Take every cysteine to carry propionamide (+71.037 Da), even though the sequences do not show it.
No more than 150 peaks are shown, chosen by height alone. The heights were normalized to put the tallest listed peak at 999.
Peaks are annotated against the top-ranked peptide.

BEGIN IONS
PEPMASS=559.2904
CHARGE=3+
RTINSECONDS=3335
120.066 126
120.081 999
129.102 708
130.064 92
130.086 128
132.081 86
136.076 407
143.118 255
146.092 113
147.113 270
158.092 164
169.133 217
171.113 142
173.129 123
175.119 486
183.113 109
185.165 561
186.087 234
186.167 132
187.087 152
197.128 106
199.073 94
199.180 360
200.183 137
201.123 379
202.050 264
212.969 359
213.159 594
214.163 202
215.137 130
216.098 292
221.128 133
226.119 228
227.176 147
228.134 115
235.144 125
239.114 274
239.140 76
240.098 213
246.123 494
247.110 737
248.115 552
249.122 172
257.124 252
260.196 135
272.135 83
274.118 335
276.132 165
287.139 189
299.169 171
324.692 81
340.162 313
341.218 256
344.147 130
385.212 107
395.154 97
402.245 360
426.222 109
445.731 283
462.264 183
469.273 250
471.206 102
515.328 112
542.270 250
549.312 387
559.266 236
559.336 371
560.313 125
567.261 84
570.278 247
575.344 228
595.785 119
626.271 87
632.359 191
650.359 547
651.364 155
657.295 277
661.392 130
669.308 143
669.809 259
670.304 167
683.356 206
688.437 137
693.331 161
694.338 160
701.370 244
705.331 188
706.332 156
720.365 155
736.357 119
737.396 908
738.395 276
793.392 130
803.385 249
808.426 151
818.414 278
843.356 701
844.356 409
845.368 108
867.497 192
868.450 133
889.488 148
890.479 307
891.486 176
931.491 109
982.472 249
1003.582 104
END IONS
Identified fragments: 120.081 F immonium, 737.396 y6, 213.159 b2, 185.165 a2, 650.359 y5, 175.119 y1, 549.312 y4, 402.245 y3, 340.162 int(PQN), 738.395 y6 isotope, 341.218 b3, 469.273 b4, 982.472 y8, 214.163 b2 isotope, 632.359 y5-H2O, 158.092 y1-NH3, 651.364 y5 isotope, 720.365 y6-NH3, 808.426 b7, 186.167 a2 isotope, 595.785 y10-NH3++, 385.212 y3-NH3, 272.135 y2-NH3
Peptide: LVQQPQNMSTFINR, 99%
Mods: none
Formula: C72H118N22O22S
Calculated mass: 1674.8512 Da
Precursor mass error: -1.1 ppm
Matched intensity: 30%
Cleavages seen: 10 of 13
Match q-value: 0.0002
Source protein: 4-aminobutyrate aminotransferase, mitochondrial (ABAT, F1MFB7)
Position in protein: 115-128
Species: Bos taurus
Residues whose order the peaks leave open: L1-V2, P5-Q6, I12-N13

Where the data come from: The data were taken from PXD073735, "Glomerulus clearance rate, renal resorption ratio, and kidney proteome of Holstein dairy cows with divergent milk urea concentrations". Species sampled: Bos taurus. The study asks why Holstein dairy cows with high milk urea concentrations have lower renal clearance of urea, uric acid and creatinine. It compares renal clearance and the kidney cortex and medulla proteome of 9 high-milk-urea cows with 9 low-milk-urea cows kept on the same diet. Experimental condition: strain: German Holstein; material: kidney cortex and medulla; medium: total mixed ration, 15% crude protein. The digesting enzyme was trypsin. Acquisition was done on Q Exactive HF.